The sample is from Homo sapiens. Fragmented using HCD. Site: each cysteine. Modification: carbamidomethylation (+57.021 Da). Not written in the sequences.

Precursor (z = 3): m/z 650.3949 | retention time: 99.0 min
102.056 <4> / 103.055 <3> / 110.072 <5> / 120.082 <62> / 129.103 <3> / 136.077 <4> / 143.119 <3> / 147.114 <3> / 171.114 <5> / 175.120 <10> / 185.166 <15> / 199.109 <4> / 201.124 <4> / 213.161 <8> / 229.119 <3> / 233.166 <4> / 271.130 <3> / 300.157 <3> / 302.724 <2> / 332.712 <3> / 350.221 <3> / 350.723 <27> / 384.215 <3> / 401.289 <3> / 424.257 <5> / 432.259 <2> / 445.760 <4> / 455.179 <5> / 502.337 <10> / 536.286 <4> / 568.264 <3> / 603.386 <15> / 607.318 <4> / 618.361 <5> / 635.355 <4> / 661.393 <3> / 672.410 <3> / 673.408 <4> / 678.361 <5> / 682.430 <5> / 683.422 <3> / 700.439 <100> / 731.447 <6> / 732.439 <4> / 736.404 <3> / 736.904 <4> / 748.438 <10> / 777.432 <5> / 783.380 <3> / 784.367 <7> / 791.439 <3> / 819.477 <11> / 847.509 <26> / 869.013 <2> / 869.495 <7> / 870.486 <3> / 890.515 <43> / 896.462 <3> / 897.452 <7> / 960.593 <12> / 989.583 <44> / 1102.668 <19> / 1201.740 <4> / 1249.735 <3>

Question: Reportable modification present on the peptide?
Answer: Modifications to report: none.

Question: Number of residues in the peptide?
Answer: Residue count: 18.

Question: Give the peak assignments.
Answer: [(175.120, "y1 +R"), (401.289, "y3 +LI"), (502.337, "y4 +T"), (603.386, "y5 +T"), (700.439, "y6 +P"), (350.723, "y6 2+"), (847.509, "y7 +F"), (424.257, "y7 2+"), (960.593, "y8 +L"), (1201.740, "y11 +AAV"), (869.013, "y16 2+"), (213.161, "b2 +VL"), (635.355, "b6"), (748.438, "b7 +L"), (819.477, "b8 +A"), (890.515, "b9 +A"), (445.760, "b9 2+"), (989.583, "b10 +V"), (1102.668, "b11 +L"), (1249.735, "b12 +F"), (682.430, "y6-H2O"), (185.166, "a2"), (143.119, "internal-AV-CO"), (171.114, "internal-AV"), (199.109, "internal-PT"), (300.157, "internal-PTT"), (110.072, "imm(H)"), (120.082, "imm(F)")]

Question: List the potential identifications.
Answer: VLAVDHLAAVLFPTTLIR [confident]

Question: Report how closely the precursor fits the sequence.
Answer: Since the calculated m/z is 650.3909, the error works out to +6.1 ppm.

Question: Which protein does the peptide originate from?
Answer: Protein LEG1 homolog (LEG1, Q6P5S2), residues 241 to 258.

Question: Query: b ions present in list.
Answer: b2, b6, b7, b8, b9, b10, b11 and b12.